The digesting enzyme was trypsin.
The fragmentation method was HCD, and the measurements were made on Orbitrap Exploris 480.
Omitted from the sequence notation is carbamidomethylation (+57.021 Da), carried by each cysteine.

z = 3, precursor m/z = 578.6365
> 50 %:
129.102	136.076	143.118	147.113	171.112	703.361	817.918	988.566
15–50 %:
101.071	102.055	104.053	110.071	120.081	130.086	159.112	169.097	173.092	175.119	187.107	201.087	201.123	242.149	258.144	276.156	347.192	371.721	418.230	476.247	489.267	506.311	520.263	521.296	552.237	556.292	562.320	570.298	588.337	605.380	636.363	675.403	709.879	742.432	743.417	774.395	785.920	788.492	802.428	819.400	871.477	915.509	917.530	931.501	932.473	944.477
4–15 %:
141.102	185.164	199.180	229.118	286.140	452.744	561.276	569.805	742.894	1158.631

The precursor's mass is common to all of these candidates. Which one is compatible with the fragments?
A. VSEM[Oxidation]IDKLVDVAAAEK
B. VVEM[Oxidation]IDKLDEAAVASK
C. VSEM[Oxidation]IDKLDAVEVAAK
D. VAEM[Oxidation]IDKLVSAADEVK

A, which is VSEM[Oxidation]IDKLVDVAAAEK.

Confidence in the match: near certain, 99%
Ion assignments:
147.113 y1 +K
276.156 y2 +E
347.192 y3 +A
418.230 y4 +A
489.267 y5 +A
588.337 y6 +V
703.361 y7 +D
802.428 y8 +V
915.509 y9 +L
1158.631 y11 +DK
636.363 y12^2+ +I
709.879 y13^2+ +M[Oxidation]
774.395 y14^2+ +E
817.918 y15^2+ +S
187.107 b2 +VS
819.400 b7
932.473 b8 +L
129.102 y1-18
130.086 y1-17
258.144 y2-18
785.920 y15-64^2+
169.097 b2-18
159.112 a2
242.149 int. VAA
286.140 int. DVA
102.055 Imm-E
104.053 Imm-M